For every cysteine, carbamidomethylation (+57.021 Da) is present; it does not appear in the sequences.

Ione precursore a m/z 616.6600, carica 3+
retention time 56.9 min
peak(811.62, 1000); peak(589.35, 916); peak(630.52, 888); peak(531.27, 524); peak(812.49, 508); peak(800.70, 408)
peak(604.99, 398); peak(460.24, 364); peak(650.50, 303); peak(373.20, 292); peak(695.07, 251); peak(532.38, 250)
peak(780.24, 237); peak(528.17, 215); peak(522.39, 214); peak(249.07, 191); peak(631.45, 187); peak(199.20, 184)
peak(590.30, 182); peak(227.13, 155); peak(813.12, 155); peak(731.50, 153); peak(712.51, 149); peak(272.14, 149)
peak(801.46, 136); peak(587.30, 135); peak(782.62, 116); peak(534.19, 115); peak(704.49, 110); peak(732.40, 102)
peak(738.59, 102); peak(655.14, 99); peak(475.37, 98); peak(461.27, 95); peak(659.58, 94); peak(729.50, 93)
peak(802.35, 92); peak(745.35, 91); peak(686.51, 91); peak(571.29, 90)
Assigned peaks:
m/z 249.07: b2+
m/z 272.14: y2+
m/z 373.20: y3+
m/z 460.24: y4+
m/z 461.27: y4+ isotope
m/z 531.27: y5+
m/z 571.29: b6-H2O+
m/z 589.35: b6+
m/z 590.30: b6+ isotope
m/z 630.52: y12++
m/z 650.50: b13-H2O++
m/z 659.58: b13++
m/z 695.07: b14++
m/z 729.50: b15-H2O++
m/z 731.50: y7+
m/z 738.59: b15++
m/z 800.70: y16++
Leading candidate: FTPSGVPVANFTVASTPR
Estimated probability: 99%
PTMs: none
Molecular formula: C84H130N22O25
Precursor error: +0.2 ppm
Bond coverage: 7 of 17
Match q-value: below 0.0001
Measured neutral mass: 1846.958 Da

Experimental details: Sample from Cutibacterium granulosum DSM 20700. Cleavage enzyme: trypsin. Run on Orbitrap Fusion Lumos, fragmented with CID. Fragment tolerance: 0.5 m/z.